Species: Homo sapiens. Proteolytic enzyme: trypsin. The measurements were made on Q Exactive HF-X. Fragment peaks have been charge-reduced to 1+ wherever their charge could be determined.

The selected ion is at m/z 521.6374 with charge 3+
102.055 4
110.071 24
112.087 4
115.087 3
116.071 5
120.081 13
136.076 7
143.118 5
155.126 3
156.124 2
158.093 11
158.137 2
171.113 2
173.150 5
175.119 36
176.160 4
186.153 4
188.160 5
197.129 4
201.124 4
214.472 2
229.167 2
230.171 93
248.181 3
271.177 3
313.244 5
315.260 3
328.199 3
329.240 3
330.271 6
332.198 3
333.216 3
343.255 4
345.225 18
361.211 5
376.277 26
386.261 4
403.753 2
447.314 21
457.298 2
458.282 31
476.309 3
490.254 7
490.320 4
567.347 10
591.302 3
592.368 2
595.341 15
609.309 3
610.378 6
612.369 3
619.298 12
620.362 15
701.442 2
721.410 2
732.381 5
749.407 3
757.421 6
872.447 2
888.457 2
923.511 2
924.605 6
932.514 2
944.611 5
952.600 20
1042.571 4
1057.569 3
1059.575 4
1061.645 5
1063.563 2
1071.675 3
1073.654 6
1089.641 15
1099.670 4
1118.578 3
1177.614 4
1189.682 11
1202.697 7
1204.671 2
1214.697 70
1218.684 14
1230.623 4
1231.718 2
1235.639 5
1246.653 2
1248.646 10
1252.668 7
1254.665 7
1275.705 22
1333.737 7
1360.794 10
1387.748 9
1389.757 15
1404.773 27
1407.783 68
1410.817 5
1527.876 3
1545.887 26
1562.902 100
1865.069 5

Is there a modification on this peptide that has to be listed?
Yes - a TMT 6/10/11-plex tag on the N-terminus and a TMT 6/10/11-plex tag on K5.

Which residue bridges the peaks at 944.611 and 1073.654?
The residue mass of glutamate (E) is 129.043, which matches the gap of 129.043.

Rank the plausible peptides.
[TMT6plex]-MEELK[TMT6plex]EGLR
Posterior probability: 99%

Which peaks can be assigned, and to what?
1562.90: prec | 230.17: whole tag | 175.12: y1 | 1275.71: b7 | 345.23: y3 | 1089.64: b5 | 1218.68: b6 | 619.30: b3 | 158.09: y1-NH3 | 490.25: b2 | 1202.70: y8 | 1073.65: y7 | 944.61: y6 | 361.21: b1 | 732.38: b4 | 1061.65: a5 | 112.09: Imm-R-NH3 | 102.06: Imm-E | 591.30: a3 | 333.22: a1 | 271.18: y2-NH3 | 328.20: y3-NH3

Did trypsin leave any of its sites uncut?
1: after K5.

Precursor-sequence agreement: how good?
Calculation gives m/z 521.6374, hence an error of 0.0 ppm.

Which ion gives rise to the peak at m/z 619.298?
That's b3 at m/z 619.298, in other words the first 3 residues (MEE), charge 1+.

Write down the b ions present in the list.
b1, b2, b3, b4, b5, b6 and b7.